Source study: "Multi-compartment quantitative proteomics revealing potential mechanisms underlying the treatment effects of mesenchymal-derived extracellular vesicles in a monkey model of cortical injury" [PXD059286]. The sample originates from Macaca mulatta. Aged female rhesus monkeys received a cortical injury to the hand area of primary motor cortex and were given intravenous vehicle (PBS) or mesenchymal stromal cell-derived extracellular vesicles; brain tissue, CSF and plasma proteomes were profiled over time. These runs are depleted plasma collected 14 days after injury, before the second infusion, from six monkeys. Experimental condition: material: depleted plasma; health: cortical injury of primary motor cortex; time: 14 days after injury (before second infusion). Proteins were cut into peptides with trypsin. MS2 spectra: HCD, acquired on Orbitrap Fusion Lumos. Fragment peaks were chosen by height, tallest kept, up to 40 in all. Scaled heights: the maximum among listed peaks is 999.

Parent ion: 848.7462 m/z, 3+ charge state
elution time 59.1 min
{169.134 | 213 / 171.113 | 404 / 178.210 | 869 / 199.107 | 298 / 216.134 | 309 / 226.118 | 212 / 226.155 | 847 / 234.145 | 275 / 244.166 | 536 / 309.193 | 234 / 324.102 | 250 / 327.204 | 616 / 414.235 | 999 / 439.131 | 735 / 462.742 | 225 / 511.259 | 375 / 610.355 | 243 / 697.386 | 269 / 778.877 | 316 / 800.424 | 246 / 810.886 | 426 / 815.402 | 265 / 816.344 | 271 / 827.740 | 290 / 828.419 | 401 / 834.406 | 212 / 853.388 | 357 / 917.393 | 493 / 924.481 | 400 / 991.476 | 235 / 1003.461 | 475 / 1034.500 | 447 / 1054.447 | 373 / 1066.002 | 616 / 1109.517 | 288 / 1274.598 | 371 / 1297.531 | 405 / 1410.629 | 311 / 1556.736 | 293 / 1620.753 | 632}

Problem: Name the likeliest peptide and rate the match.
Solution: TPKSPVGEQPILNEHTFC[Carbamidomethyl]AGM[Oxidation]SK (99%)

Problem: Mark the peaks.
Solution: 171.11 -> a2; 199.11 -> b2; 216.13 -> y2-H2O; 226.12 -> QP internal; 226.16 -> PK internal; 234.15 -> y2; 309.19 -> b3-H2O; 327.20 -> b3; 414.24 -> b4; 462.74 -> b9++; 610.36 -> b6; 778.88 -> y14-CH4SO++; 810.89 -> y14++; 816.34 -> y7; 853.39 -> y8-CH4SO; 917.39 -> y8; 924.48 -> b9; 1054.45 -> y9; 1066.00 -> y19++; 1109.52 -> y20++; 1297.53 -> y11; 1410.63 -> y12; 1620.75 -> y14